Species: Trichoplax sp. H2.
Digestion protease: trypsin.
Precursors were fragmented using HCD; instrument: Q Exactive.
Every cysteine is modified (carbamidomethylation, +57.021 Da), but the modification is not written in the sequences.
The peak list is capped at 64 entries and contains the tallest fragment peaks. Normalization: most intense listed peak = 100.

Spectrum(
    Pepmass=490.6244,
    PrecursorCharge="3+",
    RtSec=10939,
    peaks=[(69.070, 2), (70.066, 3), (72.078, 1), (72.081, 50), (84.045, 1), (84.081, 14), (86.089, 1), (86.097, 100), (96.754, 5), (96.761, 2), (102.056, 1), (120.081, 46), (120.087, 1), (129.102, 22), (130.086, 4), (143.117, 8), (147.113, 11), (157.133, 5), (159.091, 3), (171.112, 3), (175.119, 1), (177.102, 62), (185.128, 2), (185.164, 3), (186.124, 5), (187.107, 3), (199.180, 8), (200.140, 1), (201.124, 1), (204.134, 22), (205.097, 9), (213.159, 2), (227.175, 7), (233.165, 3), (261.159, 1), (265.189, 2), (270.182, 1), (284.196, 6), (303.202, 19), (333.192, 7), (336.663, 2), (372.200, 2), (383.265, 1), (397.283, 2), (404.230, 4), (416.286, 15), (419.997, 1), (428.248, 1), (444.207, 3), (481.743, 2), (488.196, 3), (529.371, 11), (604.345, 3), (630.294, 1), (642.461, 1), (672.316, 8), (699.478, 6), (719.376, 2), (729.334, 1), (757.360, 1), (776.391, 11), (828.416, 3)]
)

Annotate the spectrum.
imm. V (72.081) | imm. E-H2O (84.045) | imm. K-NH3 (84.081) | imm. L/I (86.097) | imm. E (102.056) | y_1-H2O (129.102) | y_1-NH3 (130.086) | int(GL-CO) (143.117) | y_1 (147.113) | a_2 (157.133) | int(GL) (171.112) | b_2 (185.128) | int(IV-CO) (185.164) | y_2-H2O (186.124) | y_2-NH3 (187.107) | int(LI-CO) (199.180) | int(AK) (200.140) | y_2 (204.134) | int(IV) (213.159) | int(LI) (227.175) | y_5 2+ (265.189) | int(VGL) (270.182) | int(GLI) (284.196) | y_3 (303.202) | b_6 2+ (336.663) | int(VGLI) (383.265) | int(GLII) (397.283) | y_4 (416.286) | b_4 (428.248) | int(AKDE) (444.207) | int(KDED) (488.196) | y_5 (529.371) | b_6 (672.316) | y_7 (699.478) | b_8 (828.416)

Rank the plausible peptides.
LAKDEDVGLIIVGK (prob. 99%)

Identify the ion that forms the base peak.
The m/z 86.097 peak is imm. L/I, meaning the immonium ion of leucine or isoleucine.

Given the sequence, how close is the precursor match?
The deviation from the calculated m/z of 490.6240 is +0.9 ppm.

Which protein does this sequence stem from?
Electron transfer flavoprotein subunit beta (TRIADDRAFT_37485, B3RU85, Trichoplax adhaerens), residues 110 to 123.